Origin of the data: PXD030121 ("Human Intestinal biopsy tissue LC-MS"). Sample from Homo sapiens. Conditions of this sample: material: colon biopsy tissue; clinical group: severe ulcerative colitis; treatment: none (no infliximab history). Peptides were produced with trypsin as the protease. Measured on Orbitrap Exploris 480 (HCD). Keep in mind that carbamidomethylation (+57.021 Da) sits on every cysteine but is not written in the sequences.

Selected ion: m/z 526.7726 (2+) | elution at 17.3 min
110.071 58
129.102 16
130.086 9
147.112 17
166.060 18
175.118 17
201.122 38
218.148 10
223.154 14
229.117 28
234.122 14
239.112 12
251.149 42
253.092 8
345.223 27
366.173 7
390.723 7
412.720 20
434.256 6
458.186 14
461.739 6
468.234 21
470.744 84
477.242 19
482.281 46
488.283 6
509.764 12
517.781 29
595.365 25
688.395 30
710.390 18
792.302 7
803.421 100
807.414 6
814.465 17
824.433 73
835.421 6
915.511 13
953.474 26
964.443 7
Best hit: VENDIHGLR
Confidence: highly likely
PTMs: none
Elemental formula: C44H73N15O15
Monoisotopic mass: 1051.5411 Da
Explained intensity: 53%
Bond coverage: 7 of 8
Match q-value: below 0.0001
Observed mass: 1051.531 Da
Cleavage: one end was not made by the enzyme
Marked peaks: 175.118: y1; 345.223: y3; 482.281: y4; 595.365: y5; 710.390: y6; 824.433: y7; 412.720: y7^2+; 953.474: y8; 477.242: y8^2+; 229.117: b2; 458.186: b4; 807.414: y7-NH3; 468.234: y8-H2O^2+; 201.122: a2; 223.154: internal IH-CO; 251.149: internal IH; 366.173: internal DIH; 110.071: immonium H